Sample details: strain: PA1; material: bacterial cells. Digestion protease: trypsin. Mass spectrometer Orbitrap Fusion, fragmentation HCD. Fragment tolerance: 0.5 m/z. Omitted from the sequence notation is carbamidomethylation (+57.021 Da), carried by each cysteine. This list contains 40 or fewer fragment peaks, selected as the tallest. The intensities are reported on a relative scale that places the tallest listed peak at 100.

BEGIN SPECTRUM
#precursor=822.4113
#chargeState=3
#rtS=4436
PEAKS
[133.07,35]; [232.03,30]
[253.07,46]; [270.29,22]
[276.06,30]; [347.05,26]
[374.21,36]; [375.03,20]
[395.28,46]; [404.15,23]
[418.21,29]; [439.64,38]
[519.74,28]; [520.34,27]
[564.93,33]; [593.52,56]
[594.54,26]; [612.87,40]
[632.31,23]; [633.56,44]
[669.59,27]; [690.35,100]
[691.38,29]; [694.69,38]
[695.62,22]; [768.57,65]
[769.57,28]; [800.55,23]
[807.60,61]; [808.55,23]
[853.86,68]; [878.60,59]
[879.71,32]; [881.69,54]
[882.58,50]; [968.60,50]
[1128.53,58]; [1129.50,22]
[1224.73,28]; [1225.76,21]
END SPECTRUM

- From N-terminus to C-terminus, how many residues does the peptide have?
  23 residues.

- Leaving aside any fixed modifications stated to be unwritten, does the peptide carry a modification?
  No.

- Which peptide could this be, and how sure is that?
  LRPILTLACADLCDYGSGDGAVK 99%

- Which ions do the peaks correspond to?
  y4 374.21, y7 +SGD 633.56, y8 +G 690.35, y10 +DY 968.60, y11 +C 1128.53, y11++ 564.93, b2 +LR 270.29, b5 +PIL 593.52, b6 +T 694.69, b7 +L 807.60, b7++ 404.15, b8 +A 878.60, b9++ +C 519.74, b11 +AD 1224.73, b11++ 612.87, b12++ +L 669.59, b5 M+1 594.54, y8 M+1 691.38, b6 M+1 695.62, b7 M+1 808.55, b8 M+1 879.71, y11 M+1 1129.50, b11 M+1 1225.76